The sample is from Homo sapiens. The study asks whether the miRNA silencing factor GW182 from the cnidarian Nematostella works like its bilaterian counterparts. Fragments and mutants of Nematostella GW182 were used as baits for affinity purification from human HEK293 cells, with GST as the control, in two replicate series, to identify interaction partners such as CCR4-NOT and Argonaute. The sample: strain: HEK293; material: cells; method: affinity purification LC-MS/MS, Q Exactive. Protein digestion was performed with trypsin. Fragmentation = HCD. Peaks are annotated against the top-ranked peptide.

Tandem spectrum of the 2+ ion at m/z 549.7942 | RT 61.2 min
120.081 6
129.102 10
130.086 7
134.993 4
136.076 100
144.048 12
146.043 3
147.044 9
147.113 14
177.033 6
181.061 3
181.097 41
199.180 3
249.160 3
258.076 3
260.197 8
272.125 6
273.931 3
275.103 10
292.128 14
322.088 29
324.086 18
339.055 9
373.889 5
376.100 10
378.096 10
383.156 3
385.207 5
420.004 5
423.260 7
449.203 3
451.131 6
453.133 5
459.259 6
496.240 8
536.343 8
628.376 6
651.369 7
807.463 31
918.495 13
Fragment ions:
mz,ion
147.113,y1
260.197,y2
423.260,y3
536.343,y4
651.369,y5
807.463,y7
292.128,b2
129.102,y1-H2O
130.086,y1-NH3
918.495,y8-NH3
275.103,b2-NH3
272.125,GVN[+0.9840] internal
385.207,GVN[+0.9840]L internal
136.076,Y immonium
Top hit: YQGVN[+0.9840]LYIK
P(correct): 99%
Mass error: -1.7 ppm | Share of listed intensity explained: 52% | Measured neutral mass: 1097.574 Da | Order not fixed by the main ion series: Y1-Q2, G3-V4